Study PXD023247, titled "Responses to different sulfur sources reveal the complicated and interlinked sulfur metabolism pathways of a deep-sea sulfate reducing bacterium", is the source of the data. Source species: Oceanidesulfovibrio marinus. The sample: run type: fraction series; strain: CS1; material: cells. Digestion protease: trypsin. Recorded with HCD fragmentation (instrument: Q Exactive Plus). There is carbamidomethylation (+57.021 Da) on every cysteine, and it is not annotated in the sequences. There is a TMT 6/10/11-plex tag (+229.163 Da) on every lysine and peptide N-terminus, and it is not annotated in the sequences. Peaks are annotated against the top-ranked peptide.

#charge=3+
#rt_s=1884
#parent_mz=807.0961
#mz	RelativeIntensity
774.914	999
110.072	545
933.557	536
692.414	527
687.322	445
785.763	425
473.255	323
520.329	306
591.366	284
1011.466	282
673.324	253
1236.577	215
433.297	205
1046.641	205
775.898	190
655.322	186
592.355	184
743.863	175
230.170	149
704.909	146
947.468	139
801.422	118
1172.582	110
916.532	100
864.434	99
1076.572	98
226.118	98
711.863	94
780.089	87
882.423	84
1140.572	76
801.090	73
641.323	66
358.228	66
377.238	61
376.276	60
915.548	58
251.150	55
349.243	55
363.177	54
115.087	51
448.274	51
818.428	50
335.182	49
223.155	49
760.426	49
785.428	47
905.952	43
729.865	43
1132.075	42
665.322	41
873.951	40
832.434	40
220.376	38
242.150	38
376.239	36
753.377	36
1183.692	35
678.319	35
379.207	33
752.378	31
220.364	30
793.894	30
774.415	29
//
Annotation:
110.072 → imm(H)
223.155 → int HI-28
226.118 → int PQ
230.170 → tag ion
242.150 → int IQ
251.150 → int HI
349.243 → a1
363.177 → int PQH
376.276 → y1
377.238 → b1
379.207 → int QHI
433.297 → y2
448.274 → b2
520.329 → y3
591.366 → y4
592.355 → y9(2+)
678.319 → b10-18(2+)
687.322 → b10(2+)
692.414 → y5
704.909 → y11(2+)
743.863 → b11(2+)
753.377 → b5
760.426 → y12-18(2+)
785.763 → precursor-64(3+)
801.090 → precursor-18(3+)
801.422 → precursor-17(3+)
818.428 → b6-64
864.434 → b13(2+)
882.423 → b6
905.952 → b14-18(2+)
915.548 → y7-18
916.532 → y7-17
933.557 → y7
947.468 → b7-64
1011.466 → b7
1046.641 → y8
1172.582 → b9-64
1183.692 → y9
1236.577 → b9
Matches:
* FAM[Oxidation]ASEEPQHIQLTASGK	99%
Theoretical neutral mass: 2418.2619 Da | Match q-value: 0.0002 | From protein: DNA-directed RNA polymerase subunit alpha (rpoA, A0A6P1ZEJ3) | Taxon: Oceanidesulfovibrio marinus | Observed mass: 2418.266 Da | Stretches of unproven order: M3-S5, P8-Q9, Q12-L13